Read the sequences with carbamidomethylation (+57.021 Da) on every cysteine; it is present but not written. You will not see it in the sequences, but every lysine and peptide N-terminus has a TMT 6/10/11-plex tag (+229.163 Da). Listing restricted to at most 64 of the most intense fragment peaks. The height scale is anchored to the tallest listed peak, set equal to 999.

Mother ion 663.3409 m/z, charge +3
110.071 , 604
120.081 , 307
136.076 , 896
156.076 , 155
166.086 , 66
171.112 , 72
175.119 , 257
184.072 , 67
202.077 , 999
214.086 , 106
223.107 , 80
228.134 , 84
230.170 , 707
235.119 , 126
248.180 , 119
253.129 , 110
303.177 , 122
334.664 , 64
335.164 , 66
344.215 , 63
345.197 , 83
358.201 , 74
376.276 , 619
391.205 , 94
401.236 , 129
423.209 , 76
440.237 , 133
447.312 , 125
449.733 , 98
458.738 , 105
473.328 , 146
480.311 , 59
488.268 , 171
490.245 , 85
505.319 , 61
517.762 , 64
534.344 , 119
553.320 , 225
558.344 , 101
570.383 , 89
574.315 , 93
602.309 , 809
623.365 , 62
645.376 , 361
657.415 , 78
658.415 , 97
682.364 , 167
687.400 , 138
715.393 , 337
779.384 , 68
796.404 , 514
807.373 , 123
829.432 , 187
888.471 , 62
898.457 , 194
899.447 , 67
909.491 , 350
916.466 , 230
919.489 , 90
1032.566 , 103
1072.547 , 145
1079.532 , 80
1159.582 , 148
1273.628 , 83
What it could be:
1. GNSNLNSYLNELHQR | very high, 99%
Modifications: only the fixed ones | Elemental formula: C81[13C]4H135N26[15N]O28 | Calculated monoisotopic mass: 1987.0074 Da | Mass error: -3.3 ppm | Bond coverage: 13 of 14 | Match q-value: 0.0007 | Observed mass: 1987.001 Da
Marked peaks: 136.08 Y immonium; 602.31 b4; 230.17 tag ion; 110.07 H immonium; 796.40 y6; 909.49 y7; 715.39 b5; 175.12 y1; 916.47 b7; 553.32 y4; 898.46 b7-18; 829.43 b6; 488.27 b3; 682.36 y5; 1159.58 y9; 1072.55 y8; 687.40 a5; 440.24 y3; 401.24 b2; 303.18 y2; 574.32 a4; 228.13 int(NL); 1273.63 y10; 1079.53 b8; 423.21 y3-17; 779.38 y6-17; 899.45 b7-17; 888.47 a7

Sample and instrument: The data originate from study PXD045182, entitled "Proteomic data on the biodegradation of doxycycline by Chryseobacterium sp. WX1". The sample material stems from Chryseobacterium sp. P567. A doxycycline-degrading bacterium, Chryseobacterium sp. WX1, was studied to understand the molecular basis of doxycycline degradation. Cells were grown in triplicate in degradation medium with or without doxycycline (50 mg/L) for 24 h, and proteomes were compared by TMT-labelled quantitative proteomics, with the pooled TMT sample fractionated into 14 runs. Conditions of this sample: strain: WX1; material: cells; time: 24 h; medium: doxycycline degradation medium. The proteins underwent trypsin digestion. Mass spectrometer Orbitrap Exploris 480, fragmentation HCD.